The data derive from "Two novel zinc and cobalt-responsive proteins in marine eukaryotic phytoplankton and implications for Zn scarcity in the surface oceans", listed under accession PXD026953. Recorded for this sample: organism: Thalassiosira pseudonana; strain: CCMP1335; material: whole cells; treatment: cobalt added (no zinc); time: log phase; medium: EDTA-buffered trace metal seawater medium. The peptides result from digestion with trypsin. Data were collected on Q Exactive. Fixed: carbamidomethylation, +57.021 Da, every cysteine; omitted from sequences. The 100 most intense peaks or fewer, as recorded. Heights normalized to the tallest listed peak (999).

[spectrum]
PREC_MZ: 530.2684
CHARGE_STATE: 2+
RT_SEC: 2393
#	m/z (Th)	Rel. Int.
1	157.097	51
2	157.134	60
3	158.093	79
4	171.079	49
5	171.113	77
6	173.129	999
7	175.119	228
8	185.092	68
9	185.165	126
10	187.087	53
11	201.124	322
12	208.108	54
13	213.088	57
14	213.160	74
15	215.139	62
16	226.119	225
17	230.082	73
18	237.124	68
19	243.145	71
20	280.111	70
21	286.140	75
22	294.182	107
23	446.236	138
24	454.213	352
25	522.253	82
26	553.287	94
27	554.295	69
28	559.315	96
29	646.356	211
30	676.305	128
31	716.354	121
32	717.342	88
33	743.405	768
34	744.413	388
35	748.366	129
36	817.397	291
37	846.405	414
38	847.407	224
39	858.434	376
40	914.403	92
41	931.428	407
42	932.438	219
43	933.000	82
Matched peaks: 226.119 = b2-NH3; 243.145 = b2; 294.182 = y2; 454.213 = y3; 553.287 = y4; 554.295 = y4 13C; 716.354 = y5; 817.397 = y6; 914.403 = y7-NH3; 931.428 = y7; 932.438 = y7 13C
Peptide call: KNTYVCFK
Chance of being right: 0.99
Other possibilities: nothing close
Elemental formula: C48H74N12O13S | Calculated mass: 1058.5219 Da | Explained intensity: 26% | Bond coverage: 6 of 7 | Observed mass: 1058.522 Da | Order not fixed by the main ion series: F7-K8